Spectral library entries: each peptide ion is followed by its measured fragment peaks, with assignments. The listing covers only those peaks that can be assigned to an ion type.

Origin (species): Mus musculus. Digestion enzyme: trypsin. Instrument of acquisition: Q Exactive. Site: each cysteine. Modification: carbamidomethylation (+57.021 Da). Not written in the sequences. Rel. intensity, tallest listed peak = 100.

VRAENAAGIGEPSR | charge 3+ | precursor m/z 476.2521
158.09		3.0 (y1-NH3)
175.12		14.7 (y1)
342.18		20.9 (y3-NH3)
359.21		50.1 (y3)
456.26		6.8 (b4)
488.25		5.4 (y4)
545.27		100.0 (y5)
570.30		35.6 (b5)
613.35		23.9 (a6)
624.31		5.5 (b6-NH3)
641.34		45.6 (b6)
658.35		7.4 (y6)
684.38		7.8 (a7)
712.37		7.1 (b7)
715.38		53.3 (y7)
741.40		19.0 (a8)
769.40		87.3 (b8)
786.42		7.4 (y8)
Assignment confidence: 99%

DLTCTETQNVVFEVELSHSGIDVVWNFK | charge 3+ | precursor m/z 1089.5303
201.12		100.0 (a2)
229.12		47.3 (b2)
262.09		24.5 (int(TC))
294.18		18.3 (y2)
312.16		22.8 (b3-H2O)
330.17		25.9 (b3)
408.23		15.8 (y3)
594.30		75.6 (y4)
693.37		24.8 (y5)
792.44		25.6 (y6)
907.47		27.5 (y7)
921.47		19.4 (y16-NH3++)
1003.51		20.9 (y17++)
1053.03		42.0 (y18++)
1077.57		22.6 (y9)
1159.59		23.6 (y20++)
1164.60		53.5 (y10)
1274.14		18.4 (y22++)
1301.67		46.0 (y11)
1388.70		49.5 (y12)
Assignment confidence: 99%

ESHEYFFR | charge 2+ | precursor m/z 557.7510
136.08		8.7 (immonium Y)
158.09		6.0 (y1-NH3)
175.12		22.9 (y1)
189.09		2.5 (a2)
199.07		2.0 (b2-H2O)
207.09		1.5 (int(SH-H2O))
225.10		10.0 (int(SH))
239.11		7.1 (int(HE-CO))
249.10		4.2 (int(HE-H2O))
267.11		12.1 (int(HE))
283.14		2.9 (int(YF-CO))
293.11		3.5 (int(EY))
305.16		10.1 (y2-NH3)
311.14		2.3 (int(YF))
322.19		3.5 (y2)
336.13		27.9 (b3-H2O)
354.14		9.6 (b3)
449.71		29.1 (y6++)
452.23		6.4 (y3-NH3)
465.17		15.0 (b4-H2O)
469.26		15.9 (y3)
493.23		3.1 (y7++)
548.75		10.5 (precursor-H2O++)
628.24		6.7 (b5-H2O)
632.32		66.2 (y4)
743.35		12.2 (y5-H2O)
761.36		100.0 (y5)
898.42		8.8 (y6)
Assignment confidence: 99%

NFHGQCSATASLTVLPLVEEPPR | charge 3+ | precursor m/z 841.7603
173.13		3.6 (int(SL-CO))
175.12		1.9 (y1)
183.15		4.6 (int(LP-CO))
201.12		1.8 (int(SL))
211.14		3.5 (int(LP))
352.20		8.1 (y3-NH3)
369.22		20.4 (y3)
399.18		1.9 (b3)
439.25		1.1 (int(PLVE))
468.76		6.5 (y8++)
493.20		6.5 (b9-H2O++)
498.27		6.4 (y4)
502.21		5.3 (b9++)
528.72		5.6 (b10-H2O++)
537.72		3.3 (b10++)
572.24		9.1 (b11-H2O++)
581.24		6.0 (b11++)
584.26		4.8 (b5)
627.31		7.7 (y5)
628.78		1.3 (b12-H2O++)
679.30		10.4 (b13-H2O++)
688.31		4.2 (b13++)
726.38		8.2 (y6)
728.83		3.3 (b14-H2O++)
744.29		1.3 (b6)
839.46		5.6 (y7)
884.34		1.7 (b8-H2O)
902.36		4.4 (b8)
919.49		1.7 (y8-NH3)
936.51		100.0 (y8)
985.40		4.7 (b9-H2O)
1003.41		5.7 (b9)
1049.60		30.0 (y9)
1056.43		2.0 (b10-H2O)
1074.44		9.1 (b10)
1143.46		7.6 (b11-H2O)
1148.67		9.9 (y10)
1161.47		5.2 (b11)
1249.72		11.3 (y11)
1274.56		1.5 (b12)
1357.60		6.8 (b13-H2O)
Assignment confidence: 99%

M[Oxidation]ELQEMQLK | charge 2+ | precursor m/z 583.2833
130.09		21.1 (y1-NH3)
147.11		58.3 (y1)
213.09		14.1 (b2-CH4SO)
249.09		44.7 (a2)
259.08		22.1 (b2-H2O)
260.20		23.9 (y2)
277.09		72.6 (b2)
326.17		25.9 (b3-CH4SO)
353.18		14.5 (int(ELQ-H2O))
370.25		12.8 (y3-H2O)
371.19		21.0 (int(ELQ))
371.23		15.3 (y3-NH3)
388.26		17.5 (y3)
389.15		23.8 (int(QEM))
390.17		59.0 (b3)
519.30		55.3 (y4)
648.34		43.5 (y5)
758.39		16.5 (y6-H2O)
759.37		100.0 (y6-NH3)
776.40		73.2 (y6)
889.49		81.0 (y7)
Assignment confidence: 99%